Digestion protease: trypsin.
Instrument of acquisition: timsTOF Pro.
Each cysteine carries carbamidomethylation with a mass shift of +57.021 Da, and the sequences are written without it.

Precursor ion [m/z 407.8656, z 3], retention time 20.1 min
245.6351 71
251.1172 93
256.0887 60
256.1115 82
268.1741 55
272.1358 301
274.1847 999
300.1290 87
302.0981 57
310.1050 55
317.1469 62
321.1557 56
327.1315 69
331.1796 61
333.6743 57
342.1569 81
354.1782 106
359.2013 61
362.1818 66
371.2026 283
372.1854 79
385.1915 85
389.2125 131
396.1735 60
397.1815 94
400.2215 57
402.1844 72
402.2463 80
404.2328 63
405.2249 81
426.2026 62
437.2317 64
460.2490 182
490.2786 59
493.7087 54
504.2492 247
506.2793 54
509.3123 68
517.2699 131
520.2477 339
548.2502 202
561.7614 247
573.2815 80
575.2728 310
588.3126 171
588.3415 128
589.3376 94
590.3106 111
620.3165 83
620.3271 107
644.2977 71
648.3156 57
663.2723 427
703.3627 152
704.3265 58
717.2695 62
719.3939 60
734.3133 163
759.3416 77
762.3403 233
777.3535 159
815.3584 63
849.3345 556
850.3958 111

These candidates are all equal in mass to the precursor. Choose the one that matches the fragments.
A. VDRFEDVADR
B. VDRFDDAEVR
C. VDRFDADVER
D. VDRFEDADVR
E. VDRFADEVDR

It is D, VDRFEDADVR.

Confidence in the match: secure, 99%
Annotated peaks: 274.1847 y2 | 389.2125 y3 | 460.2490 y4 | 575.2728 y5 | 704.3265 y6 | 426.2026 y7^2 | 504.2492 y8^2 | 561.7614 y9^2 | 371.2026 b3 | 762.3403 b6 | 372.1854 y3-NH3 | 354.1782 b3-NH3 | 815.3584 b7-H2O | 402.1844 prec-NH3^3 | 302.0981 DAD internal